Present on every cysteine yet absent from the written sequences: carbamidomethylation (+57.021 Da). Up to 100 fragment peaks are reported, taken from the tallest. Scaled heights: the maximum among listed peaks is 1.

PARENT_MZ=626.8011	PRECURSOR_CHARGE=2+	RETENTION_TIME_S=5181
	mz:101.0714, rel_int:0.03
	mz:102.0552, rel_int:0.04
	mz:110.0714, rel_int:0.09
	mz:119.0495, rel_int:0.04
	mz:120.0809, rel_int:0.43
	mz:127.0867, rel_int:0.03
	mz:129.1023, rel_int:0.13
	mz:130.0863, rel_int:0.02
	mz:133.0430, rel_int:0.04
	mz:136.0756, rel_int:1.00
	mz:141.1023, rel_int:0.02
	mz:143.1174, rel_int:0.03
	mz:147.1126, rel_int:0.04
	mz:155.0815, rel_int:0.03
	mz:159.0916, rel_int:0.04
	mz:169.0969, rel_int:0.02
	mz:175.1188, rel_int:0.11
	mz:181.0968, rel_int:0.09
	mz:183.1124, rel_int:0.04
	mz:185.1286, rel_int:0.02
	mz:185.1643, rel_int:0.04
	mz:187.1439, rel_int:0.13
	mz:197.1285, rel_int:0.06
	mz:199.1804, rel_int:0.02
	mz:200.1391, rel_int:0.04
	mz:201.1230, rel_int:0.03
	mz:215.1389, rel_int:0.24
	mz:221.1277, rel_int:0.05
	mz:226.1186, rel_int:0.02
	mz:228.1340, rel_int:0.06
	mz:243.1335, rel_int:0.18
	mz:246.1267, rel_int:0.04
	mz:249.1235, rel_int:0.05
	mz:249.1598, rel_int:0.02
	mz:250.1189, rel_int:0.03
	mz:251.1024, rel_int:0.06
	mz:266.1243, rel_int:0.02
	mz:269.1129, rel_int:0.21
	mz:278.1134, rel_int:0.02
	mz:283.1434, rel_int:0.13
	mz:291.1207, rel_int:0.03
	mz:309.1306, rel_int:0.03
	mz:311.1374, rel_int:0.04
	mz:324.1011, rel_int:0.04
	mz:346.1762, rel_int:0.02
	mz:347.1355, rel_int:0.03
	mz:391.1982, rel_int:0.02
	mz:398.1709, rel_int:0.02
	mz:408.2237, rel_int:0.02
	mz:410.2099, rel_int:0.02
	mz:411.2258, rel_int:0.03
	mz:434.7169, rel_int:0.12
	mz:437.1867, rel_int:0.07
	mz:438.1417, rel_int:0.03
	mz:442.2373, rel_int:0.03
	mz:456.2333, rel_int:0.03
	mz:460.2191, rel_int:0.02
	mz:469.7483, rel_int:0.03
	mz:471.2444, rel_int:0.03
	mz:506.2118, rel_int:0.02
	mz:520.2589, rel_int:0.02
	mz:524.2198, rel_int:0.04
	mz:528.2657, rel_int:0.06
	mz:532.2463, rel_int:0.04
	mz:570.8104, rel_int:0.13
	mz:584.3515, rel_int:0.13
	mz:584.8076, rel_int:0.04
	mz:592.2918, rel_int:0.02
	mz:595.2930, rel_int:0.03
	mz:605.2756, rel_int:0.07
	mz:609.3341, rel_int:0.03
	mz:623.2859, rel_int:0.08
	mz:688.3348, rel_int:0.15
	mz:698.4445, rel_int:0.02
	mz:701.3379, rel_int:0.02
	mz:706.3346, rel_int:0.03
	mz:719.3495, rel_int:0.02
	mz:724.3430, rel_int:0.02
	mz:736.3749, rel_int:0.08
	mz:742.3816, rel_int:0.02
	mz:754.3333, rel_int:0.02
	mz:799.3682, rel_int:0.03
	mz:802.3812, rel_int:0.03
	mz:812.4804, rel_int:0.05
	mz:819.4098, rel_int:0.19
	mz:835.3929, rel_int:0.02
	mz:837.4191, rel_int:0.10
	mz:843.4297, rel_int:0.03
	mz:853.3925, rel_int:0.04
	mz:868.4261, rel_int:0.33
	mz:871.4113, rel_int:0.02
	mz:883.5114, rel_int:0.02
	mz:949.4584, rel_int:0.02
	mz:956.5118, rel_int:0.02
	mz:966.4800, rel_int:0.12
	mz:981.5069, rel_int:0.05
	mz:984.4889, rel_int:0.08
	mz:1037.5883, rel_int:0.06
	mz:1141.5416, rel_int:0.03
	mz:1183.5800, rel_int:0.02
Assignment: GNHQSVLTFYS - 0.99
Chemical formula: C56H81N15O18
Calculated mass: 1251.5884 Da
Precursor error: -0.6 ppm
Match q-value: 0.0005
Precursor neutral mass: 1251.588 Da
Residues the ladder does not order: G1-H3, Y10-S11
Annotation: 101.07 imm(Q), 110.07 imm(H), 120.08 imm(F), 136.08 imm(Y), 187.14 int(LT-CO), 197.13 int(LT-H2O), 215.14 int(LT), 221.13 int(TF-CO), 249.12 int(TF), 251.10 y(2)-H2O, 266.12 int(HQ), 269.11 y(2), 283.14 int(FY-CO), 291.12 b(3)-H2O, 309.13 b(3), 311.14 int(FY), 398.17 y(3)-H2O, 410.21 b(8)-H2O++, 437.19 b(4), 506.21 b(5)-H2O, 524.22 b(5), 595.29 a(6), 605.28 b(6)-H2O, 623.29 b(6), 719.35 b(7)-NH3, 736.37 b(7), 819.41 b(8)-H2O, 837.42 b(8), 966.48 b(9)-H2O, 984.49 b(9)

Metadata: Sampled organism(s): Mus musculus. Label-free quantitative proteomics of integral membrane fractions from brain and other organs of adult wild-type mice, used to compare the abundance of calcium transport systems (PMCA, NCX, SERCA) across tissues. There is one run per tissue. The enzyme used for digestion was trypsin.